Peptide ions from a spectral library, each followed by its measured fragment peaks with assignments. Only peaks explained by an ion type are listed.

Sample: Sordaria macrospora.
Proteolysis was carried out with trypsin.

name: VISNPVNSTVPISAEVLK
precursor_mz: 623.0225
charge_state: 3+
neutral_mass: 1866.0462
ions:
  856.513: 1.00  # y8+
  646.378: 0.33  # y6+
  185.164: 0.28  # a2+
  183.149: 0.22  # int PI-CO
  597.325: 0.18  # int PISAEV
  498.254: 0.15  # int PISAE
  213.159: 0.12  # b2+
  759.452: 0.11  # y7+
  311.170: 0.10  # int NPV
  211.144: 0.08  # int PI
  895.456: 0.06  # b9-NH3+
  610.350: 0.05  # b6+
  387.187: 0.05  # int SAEV
  398.202: 0.05  # int SNPV
  414.232: 0.05  # b4+
  724.391: 0.04  # b7+
  197.128: 0.04  # int PV
  288.119: 0.04  # int SAE
  511.285: 0.03  # b5+
  955.572: 0.03  # y9+
  169.133: 0.03  # int PV-CO
  298.175: 0.02  # int TVP
  359.265: 0.02  # y3+
  793.427: 0.02  # b8-H2O+
  488.310: 0.02  # y4+
  260.195: 0.02  # y2+
  559.344: 0.02  # y5+
  202.081: 0.02  # int SN
  184.070: 0.02  # int SN-H2O
  494.265: 0.02  # b5-NH3+
  129.102: 0.01  # y1-H2O+
  147.113: 0.01  # y1+
Posterior probability: 99%